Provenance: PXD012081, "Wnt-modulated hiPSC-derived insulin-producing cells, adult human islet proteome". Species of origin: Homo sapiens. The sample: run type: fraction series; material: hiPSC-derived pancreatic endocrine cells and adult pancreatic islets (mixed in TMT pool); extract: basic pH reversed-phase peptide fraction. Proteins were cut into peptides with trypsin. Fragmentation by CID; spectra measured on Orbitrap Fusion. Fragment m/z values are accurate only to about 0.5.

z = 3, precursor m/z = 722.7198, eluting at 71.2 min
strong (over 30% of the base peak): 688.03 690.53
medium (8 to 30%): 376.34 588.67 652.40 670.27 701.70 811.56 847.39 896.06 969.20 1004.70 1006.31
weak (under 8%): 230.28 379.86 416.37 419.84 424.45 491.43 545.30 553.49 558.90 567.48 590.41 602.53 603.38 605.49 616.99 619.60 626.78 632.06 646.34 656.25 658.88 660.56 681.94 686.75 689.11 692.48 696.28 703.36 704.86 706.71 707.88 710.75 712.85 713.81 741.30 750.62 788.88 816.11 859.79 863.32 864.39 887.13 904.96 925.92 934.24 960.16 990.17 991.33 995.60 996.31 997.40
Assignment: [TMT6plex]-SVEGRPMFVSPC[Carbamidomethyl]VDK[TMT6plex] - 0.99
Mods: a TMT 6/10/11-plex tag on the N-terminus, carbamidomethylation on C12 and a TMT 6/10/11-plex tag on K15; Chemical formula: C89[13C]8H158N22[15N]2O27S2; Monoisotopic mass: 2165.1379 Da; Matched intensity: 21%; Organism: Homo sapiens; Order not fixed by the main ion series: S1-E3, G4-R5, P6-F8, P11-C12
Fragment ions:
* 376.34 = y1
* 491.43 = y2
* 545.30 = b3
* 567.48 = b8^2+
* 590.41 = y3
* 616.99 = b9^2+
* 660.56 = b10^2+
* 704.86 = y10^2+
* 788.88 = b12^2+
* 811.56 = y12^2+
* 847.39 = y5
* 896.06 = b14^2+